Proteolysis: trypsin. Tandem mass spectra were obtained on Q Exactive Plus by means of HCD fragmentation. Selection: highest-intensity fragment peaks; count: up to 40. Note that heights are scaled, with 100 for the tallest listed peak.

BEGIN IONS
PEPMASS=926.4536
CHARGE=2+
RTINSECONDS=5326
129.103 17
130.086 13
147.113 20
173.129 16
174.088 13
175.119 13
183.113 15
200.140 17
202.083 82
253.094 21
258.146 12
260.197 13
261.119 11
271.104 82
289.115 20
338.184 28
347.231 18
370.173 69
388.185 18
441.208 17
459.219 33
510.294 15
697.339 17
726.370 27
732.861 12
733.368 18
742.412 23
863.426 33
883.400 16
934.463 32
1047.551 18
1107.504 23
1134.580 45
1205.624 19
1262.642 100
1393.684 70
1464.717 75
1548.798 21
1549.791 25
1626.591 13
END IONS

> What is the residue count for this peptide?
Residue count: 18.

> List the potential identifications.
NSSVAMGASLAHSEYSLK (confident)

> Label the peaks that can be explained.
- 129.103: y_1-18
- 130.086: y_1-17
- 147.113: y_1
- 174.088: a_2
- 202.083: b_2
- 258.146: internal SVA
- 260.197: y_2
- 261.119: a_3
- 271.104: b_3-18
- 289.115: b_3
- 347.231: y_3
- 370.173: b_4-18
- 388.185: b_4
- 441.208: b_5-18
- 459.219: b_5
- 510.294: y_4
- 697.339: y_13(2+)
- 726.370: y_6
- 732.861: y_14(2+)
- 733.368: y_14(2+) M+1
- 863.426: y_7
- 934.463: y_8
- 1047.551: y_9
- 1134.580: y_10
- 1205.624: y_11
- 1262.642: y_12
- 1393.684: y_13
- 1464.717: y_14

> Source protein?
Copper homeostasis protein cutC homolog (Cutc, Q9D8X1), residues 236 to 253.

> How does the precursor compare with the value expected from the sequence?
The calculated m/z is 926.4489, so the error is +5.1 ppm.